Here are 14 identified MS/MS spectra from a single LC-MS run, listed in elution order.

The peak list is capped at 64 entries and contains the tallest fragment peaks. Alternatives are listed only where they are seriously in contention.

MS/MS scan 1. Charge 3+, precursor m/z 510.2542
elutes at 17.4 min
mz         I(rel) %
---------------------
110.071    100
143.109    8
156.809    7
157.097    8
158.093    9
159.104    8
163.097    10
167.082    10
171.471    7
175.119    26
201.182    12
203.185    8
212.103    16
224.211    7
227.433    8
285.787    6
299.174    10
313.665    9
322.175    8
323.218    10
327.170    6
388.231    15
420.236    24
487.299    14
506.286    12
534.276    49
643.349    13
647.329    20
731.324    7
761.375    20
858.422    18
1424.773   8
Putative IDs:
#1 (itraq8)-DNHPNC(cam)VAAAR, 99%
Formula: C55[13C]7H101N22[15N]O20S
Matched intensity: 70%
Taxon: Capra hircus
Peak assignments: 175.119 -> y(1) +R, 388.231 -> y(4) +AAA, 487.299 -> y(5) +V, 647.329 -> y(6) +C(cam), 761.375 -> y(7) +N, 858.422 -> y(8) +P, 420.236 -> b(1) +(itraq8)-D, 534.276 -> b(2) +N, 158.093 -> y(1)-NH3, 327.170 -> b(3)-H2O++, 506.286 -> a(2), 643.349 -> a(3), 212.103 -> int PN, 110.071 -> immonium H

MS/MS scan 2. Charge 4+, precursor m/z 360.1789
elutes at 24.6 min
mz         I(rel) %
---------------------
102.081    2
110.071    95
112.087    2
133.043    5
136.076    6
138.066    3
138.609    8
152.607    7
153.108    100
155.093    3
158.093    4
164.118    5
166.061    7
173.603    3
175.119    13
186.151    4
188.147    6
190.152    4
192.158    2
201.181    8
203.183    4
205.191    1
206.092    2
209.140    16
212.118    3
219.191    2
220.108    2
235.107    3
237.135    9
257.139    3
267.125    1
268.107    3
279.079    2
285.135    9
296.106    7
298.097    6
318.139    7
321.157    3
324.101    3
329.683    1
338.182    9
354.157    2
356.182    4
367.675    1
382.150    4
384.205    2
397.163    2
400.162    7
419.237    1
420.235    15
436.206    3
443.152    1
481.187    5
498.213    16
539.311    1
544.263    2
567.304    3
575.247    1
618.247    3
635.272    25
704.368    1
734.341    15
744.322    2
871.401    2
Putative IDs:
#1 (itraq8)-DFHVHC(cam)YR, 99%
Formula: C57[13C]7H92N19[15N]O16S
Matched intensity: 58%
Peak assignments: 175.119 -> y(1) +R, 338.182 -> y(2) +Y, 498.213 -> y(3) +C(cam), 635.272 -> y(4) +H, 318.139 -> y(4)++, 734.341 -> y(5) +V, 367.675 -> y(5)++, 871.401 -> y(6) +H, 436.206 -> y(6)++, 420.235 -> b(1) +(itraq8)-D, 567.304 -> b(2) +F, 704.368 -> b(3) +H, 158.093 -> y(1)-NH3, 321.157 -> y(2)-NH3, 481.187 -> y(3)-NH3, 618.247 -> y(4)-NH3, 539.311 -> a(2), 209.140 -> int HV-CO, 237.135 -> int HV, 257.139 -> int FH-CO, 285.135 -> int FH, 296.106 -> int C(cam)Y-CO, 298.097 -> int HC(cam), 324.101 -> int C(cam)Y, 384.205 -> int FHV, 397.163 -> int VHC(cam), 110.071 -> immonium H, 112.087 -> immonium R-NH3, 133.043 -> immonium C(cam), 136.076 -> immonium Y

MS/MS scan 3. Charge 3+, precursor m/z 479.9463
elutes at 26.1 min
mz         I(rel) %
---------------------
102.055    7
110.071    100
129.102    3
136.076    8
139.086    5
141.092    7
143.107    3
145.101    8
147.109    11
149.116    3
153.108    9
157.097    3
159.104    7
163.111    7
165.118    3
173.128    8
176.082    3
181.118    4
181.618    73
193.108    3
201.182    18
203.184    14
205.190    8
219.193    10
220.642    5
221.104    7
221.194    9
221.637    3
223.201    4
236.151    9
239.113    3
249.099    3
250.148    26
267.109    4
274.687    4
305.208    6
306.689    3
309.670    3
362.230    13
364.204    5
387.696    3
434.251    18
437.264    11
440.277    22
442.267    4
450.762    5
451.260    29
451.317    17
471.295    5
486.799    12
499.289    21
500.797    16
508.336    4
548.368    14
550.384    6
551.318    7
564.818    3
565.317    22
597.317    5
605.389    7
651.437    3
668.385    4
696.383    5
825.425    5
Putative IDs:
#1 (itraq8)-GHLDYPK(itraq8), 98%
Formula: C52[13C]14H104N16[15N]2O17
Matched intensity: 33%
Peak assignments: 451.317 -> y(1) +K(itraq8), 548.368 -> y(2) +P, 274.687 -> y(2)++, 362.230 -> b(1) +(itraq8)-G, 499.289 -> b(2) +H, 250.148 -> b(2)++, 306.689 -> b(3)++ +L, 364.204 -> b(4)++ +D, 471.295 -> a(2), 110.071 -> immonium H, 136.076 -> immonium Y, 305.208 -> whole tag

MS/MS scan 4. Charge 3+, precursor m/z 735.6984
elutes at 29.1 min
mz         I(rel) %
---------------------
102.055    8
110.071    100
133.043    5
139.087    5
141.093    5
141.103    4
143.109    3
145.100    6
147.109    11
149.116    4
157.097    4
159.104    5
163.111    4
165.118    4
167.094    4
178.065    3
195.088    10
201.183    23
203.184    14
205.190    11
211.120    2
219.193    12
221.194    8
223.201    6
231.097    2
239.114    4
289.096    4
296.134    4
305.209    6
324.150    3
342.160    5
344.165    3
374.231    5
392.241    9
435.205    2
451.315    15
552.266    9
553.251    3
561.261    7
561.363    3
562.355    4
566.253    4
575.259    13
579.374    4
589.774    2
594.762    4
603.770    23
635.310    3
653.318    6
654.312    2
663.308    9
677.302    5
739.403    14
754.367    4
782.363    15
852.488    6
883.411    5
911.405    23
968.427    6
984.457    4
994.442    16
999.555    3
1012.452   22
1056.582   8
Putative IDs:
#1 (itraq8)-SC(cam)TEETHGFIC(cam)QK(itraq8), 99%
Formula: C79[13C]14H149N25[15N]2O30S2
Matched intensity: 65%
Peak assignments: 451.315 -> y(1) +K(itraq8), 579.374 -> y(2) +Q, 739.403 -> y(3) +C(cam), 852.488 -> y(4) +I, 999.555 -> y(5) +F, 1056.582 -> y(6) +G, 392.241 -> b(1) +(itraq8)-S, 653.318 -> b(3) +C(cam)T, 782.363 -> b(4) +E, 911.405 -> b(5) +E, 1012.452 -> b(6) +T, 575.259 -> b(7)++ +H, 603.770 -> b(8)++ +G, 677.302 -> b(9)++ +F, 561.363 -> y(2)-H2O, 635.310 -> b(3)-H2O, 994.442 -> b(6)-H2O, 566.253 -> b(7)-H2O++, 594.762 -> b(8)-H2O++, 754.367 -> a(4), 883.411 -> a(5), 984.457 -> a(6), 167.094 -> int HG-CO, 195.088 -> int HG, 211.120 -> int TH-CO, 231.097 -> int TE, 239.114 -> int TH, 289.096 -> int C(cam)Q, 296.134 -> int THG, 102.055 -> immonium E, 110.071 -> immonium H, 133.043 -> immonium C(cam), 305.209 -> whole tag

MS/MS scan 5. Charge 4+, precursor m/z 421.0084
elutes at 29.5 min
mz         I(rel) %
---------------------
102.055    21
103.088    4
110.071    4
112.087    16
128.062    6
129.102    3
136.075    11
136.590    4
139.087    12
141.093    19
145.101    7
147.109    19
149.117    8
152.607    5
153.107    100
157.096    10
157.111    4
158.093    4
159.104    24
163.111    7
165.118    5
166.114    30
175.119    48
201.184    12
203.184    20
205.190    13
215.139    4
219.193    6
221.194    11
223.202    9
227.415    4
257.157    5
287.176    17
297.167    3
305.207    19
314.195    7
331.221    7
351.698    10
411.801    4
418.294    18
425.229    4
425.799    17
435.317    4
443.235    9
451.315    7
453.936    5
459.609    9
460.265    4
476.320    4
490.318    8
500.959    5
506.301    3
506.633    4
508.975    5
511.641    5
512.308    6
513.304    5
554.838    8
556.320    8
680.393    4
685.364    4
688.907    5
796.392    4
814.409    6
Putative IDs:
#1 (itraq8)-LK(itraq8)EEIERR, 99%
Formula: C59[13C]14H129N21[15N]2O21
Matched intensity: 35%
Peak assignments: 175.119 -> y(1) +R, 331.221 -> y(2) +R, 166.114 -> y(2)++, 460.265 -> y(3) +E, 287.176 -> y(4)++ +I, 351.698 -> y(5)++ +E, 418.294 -> b(1) +(itraq8)-L, 425.799 -> b(2)++ +K(itraq8), 490.318 -> b(3)++ +E, 554.838 -> b(4)++ +E, 158.093 -> y(1)-NH3, 314.195 -> y(2)-NH3, 443.235 -> y(3)-NH3, 556.320 -> y(4)-NH3, 685.364 -> y(5)-NH3, 814.409 -> y(6)-NH3, 102.055 -> immonium E, 112.087 -> immonium R-NH3

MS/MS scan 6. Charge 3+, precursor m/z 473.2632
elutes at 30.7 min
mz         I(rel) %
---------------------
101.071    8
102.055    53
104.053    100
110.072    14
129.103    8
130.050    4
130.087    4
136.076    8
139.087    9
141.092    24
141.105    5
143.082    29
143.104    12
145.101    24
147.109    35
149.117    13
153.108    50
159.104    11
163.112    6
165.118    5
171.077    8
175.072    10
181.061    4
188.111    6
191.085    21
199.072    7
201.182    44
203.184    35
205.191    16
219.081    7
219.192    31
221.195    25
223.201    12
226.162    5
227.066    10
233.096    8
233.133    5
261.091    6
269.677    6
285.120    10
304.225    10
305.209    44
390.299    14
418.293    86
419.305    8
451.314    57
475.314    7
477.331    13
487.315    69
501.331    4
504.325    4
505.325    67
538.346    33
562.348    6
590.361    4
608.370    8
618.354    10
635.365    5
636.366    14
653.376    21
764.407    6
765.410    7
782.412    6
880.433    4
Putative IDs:
#1 (itraq8)-LSMEDSK(itraq8), 99%
Formula: C46[13C]14H104N14[15N]2O20S
Matched intensity: 53%
Peak assignments: 451.314 -> y(1) +K(itraq8), 226.162 -> y(1)++, 538.346 -> y(2) +S, 269.677 -> y(2)++, 653.376 -> y(3) +D, 782.412 -> y(4) +E, 418.293 -> b(1) +(itraq8)-L, 505.325 -> b(2) +S, 636.366 -> b(3) +M, 765.410 -> b(4) +E, 880.433 -> b(5) +D, 635.365 -> y(3)-H2O, 764.407 -> y(4)-H2O, 487.315 -> b(2)-H2O, 618.354 -> b(3)-H2O, 390.299 -> a(1), 477.331 -> a(2), 608.370 -> a(3), 233.096 -> int ME-CO, 261.091 -> int ME, 102.055 -> immonium E, 104.053 -> immonium M, 305.209 -> whole tag

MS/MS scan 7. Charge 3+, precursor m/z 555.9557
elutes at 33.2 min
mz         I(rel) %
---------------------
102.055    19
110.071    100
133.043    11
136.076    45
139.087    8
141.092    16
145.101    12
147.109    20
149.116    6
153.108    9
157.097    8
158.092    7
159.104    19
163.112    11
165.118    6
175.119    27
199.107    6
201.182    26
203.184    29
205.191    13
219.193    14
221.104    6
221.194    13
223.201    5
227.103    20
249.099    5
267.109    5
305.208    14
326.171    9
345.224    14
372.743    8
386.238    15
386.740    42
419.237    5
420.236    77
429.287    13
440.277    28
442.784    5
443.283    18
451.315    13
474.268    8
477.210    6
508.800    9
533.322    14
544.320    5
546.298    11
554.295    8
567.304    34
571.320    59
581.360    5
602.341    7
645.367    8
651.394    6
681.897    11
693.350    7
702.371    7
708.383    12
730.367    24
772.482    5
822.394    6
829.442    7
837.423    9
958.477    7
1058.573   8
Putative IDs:
#1 (itraq8)-DIC(cam)EAQVNSLGR, 99%
Formula: C61[13C]7H116N21[15N]O24S
Matched intensity: 20%
Peak assignments: 175.119 -> y(1) +R, 345.224 -> y(3) +LG, 546.298 -> y(5) +NS, 645.367 -> y(6) +V, 420.236 -> b(1) +(itraq8)-D, 533.322 -> b(2) +I, 693.350 -> b(3) +C(cam), 822.394 -> b(4) +E, 158.092 -> y(1)-NH3, 102.055 -> immonium E, 133.043 -> immonium C(cam)

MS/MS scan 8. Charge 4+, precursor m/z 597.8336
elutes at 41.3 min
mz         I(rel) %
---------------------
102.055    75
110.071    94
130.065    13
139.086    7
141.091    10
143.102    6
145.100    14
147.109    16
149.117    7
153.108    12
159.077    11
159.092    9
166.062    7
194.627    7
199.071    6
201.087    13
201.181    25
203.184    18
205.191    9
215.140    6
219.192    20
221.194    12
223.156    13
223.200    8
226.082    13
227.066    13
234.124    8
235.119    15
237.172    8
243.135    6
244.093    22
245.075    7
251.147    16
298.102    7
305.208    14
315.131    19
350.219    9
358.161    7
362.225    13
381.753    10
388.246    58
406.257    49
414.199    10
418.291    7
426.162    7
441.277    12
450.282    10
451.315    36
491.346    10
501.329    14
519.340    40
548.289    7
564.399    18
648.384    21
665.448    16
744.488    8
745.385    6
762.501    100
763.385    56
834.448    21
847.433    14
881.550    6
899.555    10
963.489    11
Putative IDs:
#1 (itraq8)-TLEDAENEAVLHPTLK(itraq8), 99%
Formula: C91[13C]14H174N26[15N]2O34
Matched intensity: 64%
Peak assignments: 451.315 -> y(1) +K(itraq8), 564.399 -> y(2) +L, 665.448 -> y(3) +T, 762.501 -> y(4) +P, 381.753 -> y(4)++, 899.555 -> y(5) +H, 450.282 -> y(5)++, 406.257 -> b(1) +(itraq8)-T, 519.340 -> b(2) +L, 648.384 -> b(3) +E, 834.448 -> b(5) +DA, 963.489 -> b(6) +E, 744.488 -> y(4)-H2O, 881.550 -> y(5)-H2O, 441.277 -> y(5)-H2O++, 501.329 -> b(2)-H2O, 491.346 -> a(2), 201.087 -> int AE, 215.140 -> int TL, 223.156 -> int LH-CO, 226.082 -> int EN-H2O, 227.066 -> int ED-H2O, 235.119 -> int HP, 243.135 -> int LE, 244.093 -> int EN, 245.075 -> int ED, 251.147 -> int LH, 315.131 -> int AEN, 350.219 -> int VLH, 358.161 -> int LED, 414.199 -> int NEAV, 102.055 -> immonium E, 110.071 -> immonium H, 305.208 -> whole tag

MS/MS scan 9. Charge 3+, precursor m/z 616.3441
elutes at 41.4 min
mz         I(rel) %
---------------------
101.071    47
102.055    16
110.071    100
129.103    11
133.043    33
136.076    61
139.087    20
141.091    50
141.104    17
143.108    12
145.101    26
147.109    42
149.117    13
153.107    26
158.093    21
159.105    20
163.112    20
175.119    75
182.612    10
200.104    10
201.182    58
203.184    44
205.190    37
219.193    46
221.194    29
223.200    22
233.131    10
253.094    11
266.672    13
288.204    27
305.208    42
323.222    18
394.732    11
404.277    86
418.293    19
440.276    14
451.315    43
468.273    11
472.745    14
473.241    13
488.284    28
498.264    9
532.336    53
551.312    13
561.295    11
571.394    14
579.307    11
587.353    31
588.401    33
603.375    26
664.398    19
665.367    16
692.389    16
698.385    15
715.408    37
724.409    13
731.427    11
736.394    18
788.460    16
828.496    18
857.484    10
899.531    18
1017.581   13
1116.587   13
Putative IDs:
#1 (itraq8)-VQAQGC(cam)ALQVAELR, 90%
Formula: C71[13C]7H135N24[15N]O24S
Matched intensity: 34%
Peak assignments: 175.119 -> y(1) +R, 288.204 -> y(2) +L, 488.284 -> y(4) +AE, 587.353 -> y(5) +V, 715.408 -> y(6) +Q, 828.496 -> y(7) +L, 899.531 -> y(8) +A, 1116.587 -> y(10) +GC(cam), 404.277 -> b(1) +(itraq8)-V, 532.336 -> b(2) +Q, 603.375 -> b(3) +A, 731.427 -> b(4) +Q, 788.460 -> b(5) +G, 158.093 -> y(1)-NH3, 698.385 -> y(6)-NH3, 101.071 -> immonium Q, 102.055 -> immonium E, 133.043 -> immonium C(cam)

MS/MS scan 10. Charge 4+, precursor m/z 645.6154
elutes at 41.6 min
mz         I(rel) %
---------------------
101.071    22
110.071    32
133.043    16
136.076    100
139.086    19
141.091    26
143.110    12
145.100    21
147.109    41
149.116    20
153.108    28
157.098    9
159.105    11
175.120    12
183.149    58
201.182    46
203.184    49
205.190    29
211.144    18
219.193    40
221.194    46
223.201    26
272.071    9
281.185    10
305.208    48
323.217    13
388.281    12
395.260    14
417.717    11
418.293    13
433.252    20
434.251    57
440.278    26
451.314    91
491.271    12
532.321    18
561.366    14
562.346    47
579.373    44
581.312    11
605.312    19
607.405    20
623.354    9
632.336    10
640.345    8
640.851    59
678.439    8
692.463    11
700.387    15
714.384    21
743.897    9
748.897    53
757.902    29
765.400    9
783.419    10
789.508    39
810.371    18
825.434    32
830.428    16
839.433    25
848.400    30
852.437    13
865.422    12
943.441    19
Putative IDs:
#1 (itraq8)-EGNQDK(itraq8)FSYLPIQK(itraq8), 99%
Formula: C96[13C]21H187N28[15N]3O33
Matched intensity: 51%
Peak assignments: 451.314 -> y(1) +K(itraq8), 579.373 -> y(2) +Q, 692.463 -> y(3) +I, 789.508 -> y(4) +P, 395.260 -> y(4)++, 434.251 -> b(1) +(itraq8)-E, 491.271 -> b(2) +G, 605.312 -> b(3) +N, 848.400 -> b(5) +QD, 640.851 -> b(6)++ +K(itraq8), 714.384 -> b(7)++ +F, 757.902 -> b(8)++ +S, 839.433 -> b(9)++ +Y, 561.366 -> y(2)-H2O, 562.346 -> y(2)-NH3, 632.336 -> b(6)-NH3++, 748.897 -> b(8)-H2O++, 830.428 -> b(9)-H2O++, 183.149 -> int LP-CO, 211.144 -> int LP, 101.071 -> immonium Q, 136.076 -> immonium Y, 305.208 -> whole tag

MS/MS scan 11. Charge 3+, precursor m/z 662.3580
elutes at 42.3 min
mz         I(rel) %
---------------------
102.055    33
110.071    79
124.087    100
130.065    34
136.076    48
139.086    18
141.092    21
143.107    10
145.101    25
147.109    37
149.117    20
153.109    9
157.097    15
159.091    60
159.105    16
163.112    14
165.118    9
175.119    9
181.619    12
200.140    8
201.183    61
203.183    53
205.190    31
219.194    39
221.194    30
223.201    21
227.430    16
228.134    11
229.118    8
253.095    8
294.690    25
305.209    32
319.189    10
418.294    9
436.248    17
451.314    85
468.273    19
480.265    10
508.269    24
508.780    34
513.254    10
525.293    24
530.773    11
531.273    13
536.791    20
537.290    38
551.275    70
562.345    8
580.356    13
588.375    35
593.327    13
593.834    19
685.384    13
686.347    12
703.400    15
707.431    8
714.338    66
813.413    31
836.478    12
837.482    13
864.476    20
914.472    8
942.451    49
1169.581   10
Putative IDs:
#1 (itraq8)-MDYVEINIDHK(itraq8), 99%
Formula: C74[13C]14H141N21[15N]2O26S
Matched intensity: 38%
Peak assignments: 451.314 -> y(1) +K(itraq8), 588.375 -> y(2) +H, 294.690 -> y(2)++, 703.400 -> y(3) +D, 436.248 -> b(1) +(itraq8)-M, 551.275 -> b(2) +D, 714.338 -> b(3) +Y, 813.413 -> b(4) +V, 942.451 -> b(5) +E, 1169.581 -> b(7) +IN, 685.384 -> y(3)-H2O, 686.347 -> a(3), 102.055 -> immonium E, 110.071 -> immonium H, 136.076 -> immonium Y, 305.209 -> whole tag

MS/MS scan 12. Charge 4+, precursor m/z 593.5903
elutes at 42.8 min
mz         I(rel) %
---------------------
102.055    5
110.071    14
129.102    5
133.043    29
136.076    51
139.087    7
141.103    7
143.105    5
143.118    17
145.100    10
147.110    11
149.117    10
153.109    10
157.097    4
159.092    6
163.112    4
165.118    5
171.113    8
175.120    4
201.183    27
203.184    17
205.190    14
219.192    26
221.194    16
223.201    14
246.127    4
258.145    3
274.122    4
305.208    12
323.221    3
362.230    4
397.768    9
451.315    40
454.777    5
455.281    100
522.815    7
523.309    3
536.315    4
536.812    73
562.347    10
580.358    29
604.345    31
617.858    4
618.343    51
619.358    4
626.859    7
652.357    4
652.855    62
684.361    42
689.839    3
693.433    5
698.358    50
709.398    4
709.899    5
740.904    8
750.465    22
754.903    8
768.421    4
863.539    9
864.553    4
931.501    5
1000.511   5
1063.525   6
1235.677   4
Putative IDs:
#1 (itraq8)-GK(itraq8)DYYC(cam)ILGIEK(itraq8), 99%
Formula: C87[13C]21H175N24[15N]3O29S
Matched intensity: 56%
Taxon: Capra hircus
Peak assignments: 451.315 -> y(1) +K(itraq8), 580.358 -> y(2) +E, 693.433 -> y(3) +I, 750.465 -> y(4) +G, 863.539 -> y(5) +L, 362.230 -> b(1) +(itraq8)-G, 397.768 -> b(2)++ +K(itraq8), 455.281 -> b(3)++ +D, 536.812 -> b(4)++ +Y, 1235.677 -> b(5) +Y, 618.343 -> b(5)++, 698.358 -> b(6)++ +C(cam), 754.903 -> b(7)++ +I, 562.347 -> y(2)-H2O, 689.839 -> b(6)-NH3++, 143.118 -> int LG-CO, 171.113 -> int LG, 246.127 -> int C(cam)I-CO, 274.122 -> int C(cam)I, 102.055 -> immonium E, 133.043 -> immonium C(cam), 136.076 -> immonium Y, 305.208 -> whole tag

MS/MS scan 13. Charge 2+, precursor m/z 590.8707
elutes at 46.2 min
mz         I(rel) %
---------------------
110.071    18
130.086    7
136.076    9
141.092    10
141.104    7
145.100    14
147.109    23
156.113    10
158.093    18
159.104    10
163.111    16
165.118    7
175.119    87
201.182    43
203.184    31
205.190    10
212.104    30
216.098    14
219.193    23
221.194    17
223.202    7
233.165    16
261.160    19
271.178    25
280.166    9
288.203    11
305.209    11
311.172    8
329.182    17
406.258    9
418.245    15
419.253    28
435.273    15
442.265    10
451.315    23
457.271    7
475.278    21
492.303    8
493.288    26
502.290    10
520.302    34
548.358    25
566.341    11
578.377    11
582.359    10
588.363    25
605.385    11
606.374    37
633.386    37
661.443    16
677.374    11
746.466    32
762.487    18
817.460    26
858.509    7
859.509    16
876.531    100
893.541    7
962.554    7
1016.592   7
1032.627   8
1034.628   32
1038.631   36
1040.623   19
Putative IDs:
#1 (itraq8)-NTILFLR, 95%
Formula: C48[13C]7H93N14[15N]O13
Matched intensity: 33%
Peak assignments: 175.119 -> y(1) +R, 288.203 -> y(2) +L, 435.273 -> y(3) +F, 548.358 -> y(4) +L, 661.443 -> y(5) +I, 762.487 -> y(6) +T, 419.253 -> b(1) +(itraq8)-N, 520.302 -> b(2) +T, 633.386 -> b(3) +I, 746.466 -> b(4) +L, 893.541 -> b(5) +F, 158.093 -> y(1)-NH3, 271.178 -> y(2)-NH3, 418.245 -> y(3)-NH3, 502.290 -> b(2)-H2O, 492.303 -> a(2), 605.385 -> a(3), 582.359 -> prec-NH3++

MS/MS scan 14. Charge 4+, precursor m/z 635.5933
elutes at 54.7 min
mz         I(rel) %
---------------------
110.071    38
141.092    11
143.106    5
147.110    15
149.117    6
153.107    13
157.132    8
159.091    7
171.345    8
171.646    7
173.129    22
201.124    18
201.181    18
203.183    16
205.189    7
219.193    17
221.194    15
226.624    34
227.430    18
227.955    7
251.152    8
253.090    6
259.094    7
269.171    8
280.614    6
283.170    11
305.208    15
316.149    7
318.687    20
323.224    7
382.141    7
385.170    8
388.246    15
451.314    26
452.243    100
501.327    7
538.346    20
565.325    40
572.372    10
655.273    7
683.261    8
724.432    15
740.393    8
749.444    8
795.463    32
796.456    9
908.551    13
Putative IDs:
#1 (itraq8)-M(ox)IALSIDSVEDHLAWSK(itraq8), 99%
Formula: C99[13C]14H183N27[15N]2O34S
Matched intensity: 47%
Peak assignments: 451.314 -> y(1) +K(itraq8), 538.346 -> y(2) +S, 724.432 -> y(3) +W, 795.463 -> y(4) +A, 908.551 -> y(5) +L, 452.243 -> b(1) +(itraq8)-M(ox), 565.325 -> b(2) +I, 749.444 -> b(4) +AL, 501.327 -> b(2)-CH4SO, 253.090 -> int DH, 316.149 -> int SID, 110.071 -> immonium H, 159.091 -> immonium W, 305.208 -> whole tag

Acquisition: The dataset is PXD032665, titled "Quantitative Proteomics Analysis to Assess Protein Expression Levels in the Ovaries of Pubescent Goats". Biological source: Capra hircus. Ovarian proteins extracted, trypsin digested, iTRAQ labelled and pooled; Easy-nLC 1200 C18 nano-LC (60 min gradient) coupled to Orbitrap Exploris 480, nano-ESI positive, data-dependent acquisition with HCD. Sample conditions: strain: Anhui white goat; material: ovary; itraq mix: prepubertal and pubertal ovaries. Proteins were proteolysed with trypsin.